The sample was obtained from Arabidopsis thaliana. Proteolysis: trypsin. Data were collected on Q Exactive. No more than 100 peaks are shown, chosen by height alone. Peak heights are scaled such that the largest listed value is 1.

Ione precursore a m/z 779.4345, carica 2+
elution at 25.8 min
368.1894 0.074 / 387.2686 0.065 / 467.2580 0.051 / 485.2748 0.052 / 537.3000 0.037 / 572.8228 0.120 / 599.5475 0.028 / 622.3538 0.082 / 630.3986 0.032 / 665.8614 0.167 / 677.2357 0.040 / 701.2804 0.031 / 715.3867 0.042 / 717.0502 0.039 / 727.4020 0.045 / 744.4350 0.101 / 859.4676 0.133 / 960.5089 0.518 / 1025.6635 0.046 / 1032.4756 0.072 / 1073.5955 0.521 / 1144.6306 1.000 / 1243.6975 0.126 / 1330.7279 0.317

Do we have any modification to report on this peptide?
Modifications to report: none.

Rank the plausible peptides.
AGVSVAITDNKDVLR - 99%

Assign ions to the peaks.
387.2686 y(3)
467.2580 b(6)-H2O
485.2748 b(6)
537.3000 y(9)++
572.8228 y(10)++
622.3538 y(11)++
630.3986 y(5)
665.8614 y(12)++
727.4020 y(6)-NH3
744.4350 y(6)
859.4676 y(7)
960.5089 y(8)
1073.5955 y(9)
1144.6306 y(10)
1243.6975 y(11)
1330.7279 y(12)

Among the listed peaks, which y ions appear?
y3, y5, y6, y7, y8, y9, y10, y11 and y12.